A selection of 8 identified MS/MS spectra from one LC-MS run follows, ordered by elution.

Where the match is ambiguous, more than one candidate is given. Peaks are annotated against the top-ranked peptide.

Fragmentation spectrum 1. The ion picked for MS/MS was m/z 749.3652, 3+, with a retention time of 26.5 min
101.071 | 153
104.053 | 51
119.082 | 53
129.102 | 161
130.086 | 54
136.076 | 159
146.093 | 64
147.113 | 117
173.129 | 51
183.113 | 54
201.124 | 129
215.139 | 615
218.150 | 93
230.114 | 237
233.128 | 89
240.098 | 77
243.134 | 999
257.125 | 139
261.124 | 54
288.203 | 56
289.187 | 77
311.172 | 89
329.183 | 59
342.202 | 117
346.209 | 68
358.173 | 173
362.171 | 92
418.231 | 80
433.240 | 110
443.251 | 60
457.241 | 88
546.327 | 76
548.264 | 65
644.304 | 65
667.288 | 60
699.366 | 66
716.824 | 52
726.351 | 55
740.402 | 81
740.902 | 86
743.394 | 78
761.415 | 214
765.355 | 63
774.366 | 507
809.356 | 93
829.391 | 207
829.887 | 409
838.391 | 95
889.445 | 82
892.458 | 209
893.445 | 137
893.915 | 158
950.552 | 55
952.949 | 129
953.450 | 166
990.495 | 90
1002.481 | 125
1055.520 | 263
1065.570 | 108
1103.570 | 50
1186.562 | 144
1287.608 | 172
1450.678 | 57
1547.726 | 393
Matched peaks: y1 +K at 147.11; y2 +A at 218.15; y3 +A at 289.19; y4 +E at 418.23; y5 +K at 546.33; y7 +SQ at 761.42; y8 +M at 892.46; y9 +Y at 1055.52; y10 +M at 1186.56; y11 +T at 1287.61; y11^2 at 644.30; y12 +Y at 1450.68; y13 +P at 1547.73; y13^2 at 774.37; y14^2 +Q at 838.39; y16^2 +TQ at 952.95; y17^2 +V at 1002.48; b2 +IE at 243.13; b3 +V at 342.20; b4 +T at 443.25; b6 +QQ at 699.37; y1-18 at 129.10; y1-17 at 130.09; y2-17 at 201.12; y6-17^2 at 329.18; y13-18^2 at 765.36; y14-18^2 at 829.39; y14-17^2 at 829.89; y15-17^2 at 893.92; a2 at 215.14; int(TQ) at 230.11; int(PY-28) at 233.13; int(QQ) at 257.13; int(PY) at 261.12; int(TQQ) at 358.17; int(PYT) at 362.17; int(VTQQ) at 457.24; imm Q at 101.07; imm M at 104.05; imm Y at 136.08; y16^2 13C at 953.45
Match: IEVTQQPYTMYMSQKEAAK
Confidence: confident
Elemental formula: C98H156N24O32S2
Protein: Trypsin-like protein serine protease typically periplasmic contain C-terminal PDZ domain-like protein (Amuc_0670, B2UPX2)

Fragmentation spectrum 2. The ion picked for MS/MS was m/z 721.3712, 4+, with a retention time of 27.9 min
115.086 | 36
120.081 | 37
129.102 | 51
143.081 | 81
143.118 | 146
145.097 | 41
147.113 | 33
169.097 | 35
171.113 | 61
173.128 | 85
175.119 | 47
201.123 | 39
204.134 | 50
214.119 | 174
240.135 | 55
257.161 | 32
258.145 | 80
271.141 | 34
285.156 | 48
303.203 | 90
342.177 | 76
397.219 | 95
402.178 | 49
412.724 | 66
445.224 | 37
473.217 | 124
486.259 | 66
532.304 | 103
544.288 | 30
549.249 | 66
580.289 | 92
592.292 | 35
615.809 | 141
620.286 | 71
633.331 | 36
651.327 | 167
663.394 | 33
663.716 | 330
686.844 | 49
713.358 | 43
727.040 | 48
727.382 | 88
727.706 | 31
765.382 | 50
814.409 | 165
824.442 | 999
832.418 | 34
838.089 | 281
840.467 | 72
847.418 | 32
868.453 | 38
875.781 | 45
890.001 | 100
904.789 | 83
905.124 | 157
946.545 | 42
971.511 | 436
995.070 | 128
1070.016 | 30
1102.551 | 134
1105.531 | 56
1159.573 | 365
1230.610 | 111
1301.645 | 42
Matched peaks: y1 +K at 147.11; y2 +G at 204.13; y3 +V at 303.20; y10^2 at 532.30; y12^2 +SD at 633.33; y20^3 at 727.04; y21^3 +D at 765.38; y22^3 +F at 814.41; y23^3 +A at 838.09; y24^3 +I at 875.78; y25^3 +S at 904.79; b2 +GL at 171.11; b3 +S at 258.15; b20^2 at 1105.53; y1-18 at 129.10; b3-18 at 240.14; a2 at 143.12; imm F at 120.08; y25^3 13C at 905.12
Match: GLSIAFDLATHRGYDSDHPRVVGDVGK
Confidence: fairly confident
Elemental formula: C126H196N38O40
Protein: methylmalonyl-CoA mutase (Amuc_1983, B2UNS8)
Apparently also in the isolation window: AAAAGMFPGGYFKR (2+), giving b2 at 143.08; y1 at 175.12; b3 at 214.12; b4 at 285.16; b5 at 342.18; b6 at 473.22; b7 at 620.29; y7 at 824.44; y8 at 971.51; y9 at 1102.55; y10 at 1159.57; y11 at 1230.61; y12 at 1301.65

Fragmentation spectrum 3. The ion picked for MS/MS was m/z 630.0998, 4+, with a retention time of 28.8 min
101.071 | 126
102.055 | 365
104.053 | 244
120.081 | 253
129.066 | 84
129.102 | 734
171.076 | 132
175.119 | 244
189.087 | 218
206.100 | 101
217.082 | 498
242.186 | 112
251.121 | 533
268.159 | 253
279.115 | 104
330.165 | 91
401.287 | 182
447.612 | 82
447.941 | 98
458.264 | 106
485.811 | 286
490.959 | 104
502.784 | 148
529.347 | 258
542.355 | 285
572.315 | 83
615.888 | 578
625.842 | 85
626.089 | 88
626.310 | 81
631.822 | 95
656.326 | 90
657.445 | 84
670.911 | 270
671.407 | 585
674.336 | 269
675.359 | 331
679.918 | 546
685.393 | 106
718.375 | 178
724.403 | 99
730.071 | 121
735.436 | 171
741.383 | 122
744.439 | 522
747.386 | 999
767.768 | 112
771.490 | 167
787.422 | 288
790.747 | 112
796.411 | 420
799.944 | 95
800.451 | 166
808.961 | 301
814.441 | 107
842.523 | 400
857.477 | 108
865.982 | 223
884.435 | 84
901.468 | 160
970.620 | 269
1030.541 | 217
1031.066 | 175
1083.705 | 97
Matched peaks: y1 +R at 175.12; y3 +LL at 401.29; y4 +Q at 529.35; y5 +K at 657.45; y6 +N at 771.49; y7 +A at 842.52; y8 +K at 970.62; y8^2 at 485.81; y9 +I at 1083.71; y9^2 at 542.36; y10^2 +F at 615.89; y11^2 +Q at 679.92; y12^2 +E at 744.44; y13^2 +E at 808.96; y14^2 +N at 865.98; y18^3 at 730.07; y19^3 +L at 767.77; b2 +TD at 217.08; b3 +L at 330.17; b4 +K at 458.26; b6 +SE at 674.34; b7 +L at 787.42; b8 +N at 901.47; y11-17^2 at 671.41; y12-18^2 at 735.44; y13-17^2 at 800.45; y14-17^2 at 857.48; b6-18 at 656.33; b8-17 at 884.44; a2 at 189.09; p-17^4 at 625.84; int(LK) at 242.19; imm Q at 101.07; imm E at 102.06; imm F at 120.08; p-17^4 13C at 626.09
Match: TDLKSELNEEQFIKANKQLLR
Confidence: confident
Elemental formula: C110H185N31O36
Protein: Uncharacterized protein (Amuc_0326, B2UMW0)

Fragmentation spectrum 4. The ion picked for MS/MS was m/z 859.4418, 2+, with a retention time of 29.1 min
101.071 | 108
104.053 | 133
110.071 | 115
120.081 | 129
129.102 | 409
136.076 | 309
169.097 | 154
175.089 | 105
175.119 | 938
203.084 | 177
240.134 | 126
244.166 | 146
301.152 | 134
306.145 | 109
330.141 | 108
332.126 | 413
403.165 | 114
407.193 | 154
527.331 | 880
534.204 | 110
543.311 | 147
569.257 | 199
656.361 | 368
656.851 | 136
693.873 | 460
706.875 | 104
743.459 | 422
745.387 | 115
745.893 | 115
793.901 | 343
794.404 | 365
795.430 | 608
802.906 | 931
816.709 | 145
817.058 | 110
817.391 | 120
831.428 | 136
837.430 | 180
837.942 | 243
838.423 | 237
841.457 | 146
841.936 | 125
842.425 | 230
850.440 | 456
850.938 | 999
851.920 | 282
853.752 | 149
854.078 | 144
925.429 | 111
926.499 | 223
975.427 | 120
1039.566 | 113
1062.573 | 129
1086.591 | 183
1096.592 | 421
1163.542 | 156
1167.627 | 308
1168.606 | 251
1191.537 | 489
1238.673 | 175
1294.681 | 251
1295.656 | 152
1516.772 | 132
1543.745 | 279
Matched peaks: y1 +R at 175.12; y5 at 527.33; y6 +E at 656.36; y13^2 at 693.87; y15^2 +AE at 793.90; b2 +MA at 203.08; b3 +E at 332.13; b5 +MA at 534.20; b11 at 1191.54; b15 at 1543.75; y8-17 at 926.50; y9-17 at 1039.57; y10-17 at 1096.59; y11-17 at 1167.63; y12-17 at 1238.67; a2 at 175.09; a11 at 1163.54; p-18^2 at 850.44; int(PAA) at 240.13; int(AEMA) at 403.17; imm M at 104.05; y15^2 13C at 794.40
Match: MAEMAAGLMREPAALR
Confidence: fairly confident
Elemental formula: C71H124N22O21S3
Protein: Glycosyl transferase group 1 (Amuc_2090, B2UPM1)

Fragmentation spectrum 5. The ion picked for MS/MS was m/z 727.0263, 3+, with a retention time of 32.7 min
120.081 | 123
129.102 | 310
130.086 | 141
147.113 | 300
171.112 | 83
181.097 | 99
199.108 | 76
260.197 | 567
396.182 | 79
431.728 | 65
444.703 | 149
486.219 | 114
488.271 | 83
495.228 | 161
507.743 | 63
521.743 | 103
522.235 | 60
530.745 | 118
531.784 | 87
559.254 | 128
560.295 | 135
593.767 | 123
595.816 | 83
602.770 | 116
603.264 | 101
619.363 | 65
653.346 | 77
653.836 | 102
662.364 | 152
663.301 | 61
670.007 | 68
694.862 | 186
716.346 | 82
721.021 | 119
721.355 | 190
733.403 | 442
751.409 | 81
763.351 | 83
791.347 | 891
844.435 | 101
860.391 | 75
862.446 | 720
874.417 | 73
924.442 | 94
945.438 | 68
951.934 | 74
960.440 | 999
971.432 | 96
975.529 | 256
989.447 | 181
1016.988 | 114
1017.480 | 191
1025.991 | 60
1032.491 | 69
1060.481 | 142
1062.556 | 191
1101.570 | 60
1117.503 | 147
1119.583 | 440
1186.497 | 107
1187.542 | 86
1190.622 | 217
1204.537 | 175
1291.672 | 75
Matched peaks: y1 +K at 147.11; y2 +L at 260.20; y5 +MRD at 662.36; y6 +A at 733.40; y7 +E at 862.45; y7^2 at 431.73; y8 +L at 975.53; y8^2 at 488.27; y9 +S at 1062.56; y9^2 at 531.78; y10 +G at 1119.58; y10^2 at 560.30; y11 +A at 1190.62; y11^2 at 595.82; y12 +T at 1291.67; y13^2 +P at 694.86; b6 at 791.35; b6^2 at 396.18; b7^2 +P at 444.70; b8 +T at 989.45; b8^2 at 495.23; b9 +A at 1060.48; b9^2 at 530.75; b10 +G at 1117.50; b10^2 at 559.25; b11 +S at 1204.54; b11^2 at 602.77; b17^2 at 960.44; b18^2 +L at 1016.99; y1-18 at 129.10; y1-17 at 130.09; y7-18 at 844.44; y10-18 at 1101.57; b8-18 at 971.43; b8-18^2 at 486.22; b9-18^2 at 521.74; b9-17^2 at 522.24; b11-18^2 at 593.77; b17-17^2 at 951.93; a6 at 763.35; a9 at 1032.49; p-18^3 at 721.02; p-17^3 at 721.36; int(PT-28) at 171.11; int(PT-18) at 181.10; int(PT) at 199.11; imm F at 120.08
Match: GDRWFEPTAGSLEAMRDLK
Confidence: confident
Elemental formula: C95H147N27O30S
Protein: Uncharacterized protein (Amuc_1473, B2UL22)

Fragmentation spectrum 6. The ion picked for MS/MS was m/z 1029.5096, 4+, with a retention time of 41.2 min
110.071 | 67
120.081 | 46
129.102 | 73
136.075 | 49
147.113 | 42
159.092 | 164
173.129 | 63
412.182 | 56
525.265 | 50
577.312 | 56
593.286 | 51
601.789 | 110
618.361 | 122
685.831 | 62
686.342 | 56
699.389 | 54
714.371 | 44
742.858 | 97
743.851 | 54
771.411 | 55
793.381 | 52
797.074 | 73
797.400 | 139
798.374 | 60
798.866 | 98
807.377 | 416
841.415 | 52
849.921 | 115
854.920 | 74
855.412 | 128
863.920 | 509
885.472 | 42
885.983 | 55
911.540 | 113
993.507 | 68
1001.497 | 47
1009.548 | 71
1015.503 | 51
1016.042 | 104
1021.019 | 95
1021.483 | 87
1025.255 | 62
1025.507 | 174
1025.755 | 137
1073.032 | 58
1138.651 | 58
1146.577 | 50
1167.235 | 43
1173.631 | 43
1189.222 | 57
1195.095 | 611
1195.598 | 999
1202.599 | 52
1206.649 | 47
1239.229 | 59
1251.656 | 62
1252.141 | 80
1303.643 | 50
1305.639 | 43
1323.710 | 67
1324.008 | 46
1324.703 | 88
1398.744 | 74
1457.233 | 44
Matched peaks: y1 +K at 147.11; y5 at 618.36; y8 +PPV at 911.54; y17^2 at 1073.03; y18^2 +F at 1146.58; y19^2 +P at 1195.10; y19^3 at 797.07; y24^2 at 1457.23; b4 at 577.31; b5 +H at 714.37; b7 +TW at 1001.50; b9^2 +NS at 601.79; b11^2 +PA at 685.83; b12^2 +N at 742.86; b13^2 +E at 807.38; b14^2 +I at 863.92; y1-18 at 129.10; y14-17^2 at 885.47; b6-18 at 797.40; b13-17^2 at 798.87; b14-18^2 at 854.92; b14-17^2 at 855.41; p-17^4 at 1025.26; int(PANE) at 412.18; int(PANEI) at 525.27; imm H at 110.07; imm F at 120.08; imm Y at 136.08; imm W at 159.09; p-17^4 13C at 1025.51; p-17^4 13C2 at 1025.76; y19^2 13C at 1195.60
Match: RYEKHTWNSPANEIPFDNEEFWWARPPVPFQVK
Confidence: fairly confident
Elemental formula: C194H268N50O51
Protein: beta-N-acetylhexosaminidase (Amuc_1924, B2UNM1)

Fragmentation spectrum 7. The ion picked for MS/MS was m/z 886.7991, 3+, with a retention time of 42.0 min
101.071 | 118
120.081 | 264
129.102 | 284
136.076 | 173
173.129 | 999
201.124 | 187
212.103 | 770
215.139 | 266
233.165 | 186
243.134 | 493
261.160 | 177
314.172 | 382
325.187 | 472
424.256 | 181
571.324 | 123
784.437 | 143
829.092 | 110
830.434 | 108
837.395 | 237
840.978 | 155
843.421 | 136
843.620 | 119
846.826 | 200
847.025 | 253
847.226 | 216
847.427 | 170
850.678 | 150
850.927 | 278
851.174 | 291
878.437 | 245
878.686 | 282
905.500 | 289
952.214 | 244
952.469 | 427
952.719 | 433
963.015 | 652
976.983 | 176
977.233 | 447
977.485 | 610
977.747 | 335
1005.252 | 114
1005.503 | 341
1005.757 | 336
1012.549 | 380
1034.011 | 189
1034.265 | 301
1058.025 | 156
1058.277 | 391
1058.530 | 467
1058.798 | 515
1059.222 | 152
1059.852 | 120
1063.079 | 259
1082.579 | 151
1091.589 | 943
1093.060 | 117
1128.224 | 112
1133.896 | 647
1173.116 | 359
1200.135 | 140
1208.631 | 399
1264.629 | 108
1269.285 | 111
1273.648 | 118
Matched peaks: y15^2 at 784.44; y16^2 +L at 840.98; y17^2 +E at 905.50; y18^2 +D at 963.02; y19^2 +V at 1012.55; y20^2 +T at 1063.08; y21^2 +G at 1091.59; y22^2 +Y at 1173.12; y23^2 +A at 1208.63; b2 +IE at 243.13; b3 +A at 314.17; y21-18^2 at 1082.58; a2 at 215.14; imm Y at 136.08
Match: IEAYGTVDELNSLIGVVRHSGVSSR
Confidence: fairly confident
Elemental formula: C114H188N34O39
Protein: Corrinoid adenosyltransferase (Amuc_0913, B2UQL0)

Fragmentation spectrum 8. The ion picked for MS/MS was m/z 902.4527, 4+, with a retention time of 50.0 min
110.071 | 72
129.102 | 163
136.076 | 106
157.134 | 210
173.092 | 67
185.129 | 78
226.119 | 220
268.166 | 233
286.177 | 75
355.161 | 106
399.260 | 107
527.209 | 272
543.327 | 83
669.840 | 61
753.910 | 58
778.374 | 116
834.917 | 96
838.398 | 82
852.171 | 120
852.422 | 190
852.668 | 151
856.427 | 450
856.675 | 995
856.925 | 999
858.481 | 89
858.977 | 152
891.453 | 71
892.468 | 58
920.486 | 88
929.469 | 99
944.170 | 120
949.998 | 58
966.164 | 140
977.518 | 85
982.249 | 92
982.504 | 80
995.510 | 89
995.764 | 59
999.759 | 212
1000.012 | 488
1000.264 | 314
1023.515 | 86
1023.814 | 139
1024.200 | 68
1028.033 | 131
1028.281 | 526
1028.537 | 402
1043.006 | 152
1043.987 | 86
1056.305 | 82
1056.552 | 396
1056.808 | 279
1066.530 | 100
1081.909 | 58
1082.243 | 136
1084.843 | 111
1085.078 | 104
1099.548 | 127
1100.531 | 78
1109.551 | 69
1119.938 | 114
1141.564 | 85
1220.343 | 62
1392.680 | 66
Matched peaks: y8 at 929.47; y9 +V at 1028.54; y13 at 1392.68; y14^2 +Y at 778.37; y15^2 +L at 834.92; y16^2 +I at 891.45; y19^2 +GDM at 1043.01; y20^2 +I at 1099.55; y26^3 at 966.16; y28^3 +GD at 1023.52; y29^3 +E at 1066.53; y31^3 +PQ at 1141.56; y31^4 at 856.43; b2 +AL at 185.13; y1-18 at 129.10; a2 at 157.13; imm H at 110.07; imm Y at 136.08; y31^4 13C at 856.68; y31^4 13C2 at 856.93
Match: ALPQEGDPTLMQKIGDMILYGGSYVHETASKEK
Confidence: fairly confident
Elemental formula: C158H252N40O52S2
Protein: Signal peptidase I (Amuc_1465, B2UL14)

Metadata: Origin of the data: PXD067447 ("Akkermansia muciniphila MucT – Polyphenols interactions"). The biological material was derived from Akkermansia muciniphila ATCC BAA-835. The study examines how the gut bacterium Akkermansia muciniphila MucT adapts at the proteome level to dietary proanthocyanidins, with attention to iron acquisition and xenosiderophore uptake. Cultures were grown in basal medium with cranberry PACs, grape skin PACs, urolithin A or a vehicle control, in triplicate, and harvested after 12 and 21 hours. Sample conditions: strain: MucT (ATCC BAA-835); material: cells; medium: basal medium; treatment: vehicle control; time: 12 h. The enzyme used for digestion was trypsin. The instrument was Orbitrap Exploris 480, and the fragmentation method was HCD.